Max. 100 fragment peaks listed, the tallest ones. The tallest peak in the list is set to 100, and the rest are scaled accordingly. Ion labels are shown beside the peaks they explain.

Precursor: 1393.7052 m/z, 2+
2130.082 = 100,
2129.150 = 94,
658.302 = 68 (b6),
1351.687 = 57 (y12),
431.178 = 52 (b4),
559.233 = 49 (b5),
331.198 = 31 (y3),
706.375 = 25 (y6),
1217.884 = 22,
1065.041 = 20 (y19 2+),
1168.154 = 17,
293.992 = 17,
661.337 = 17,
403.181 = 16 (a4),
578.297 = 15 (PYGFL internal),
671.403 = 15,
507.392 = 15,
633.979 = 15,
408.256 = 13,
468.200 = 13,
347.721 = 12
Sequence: DSDIQVPYGFLTVSTNPFVFEVPSK (90%)
Modifications: none | Calculated monoisotopic mass: 2785.3851 Da | Intensity explained: 49% | Bond coverage: 6 of 24 | Source protein: 4-galactosyl-N-acetylglucosaminide 3-alpha-L-fucosyltransferase 9 (FUT9, Q9Y231) | Residues: 161-185 | Observed mass: 2785.396 Da | Stretches of unproven order: D1-I4, P7-V13, S14-V19, F20-V22, P23-K25

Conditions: The sample originates from Homo sapiens. Enzyme used for proteolysis: trypsin. Fragmentation mode: HCD.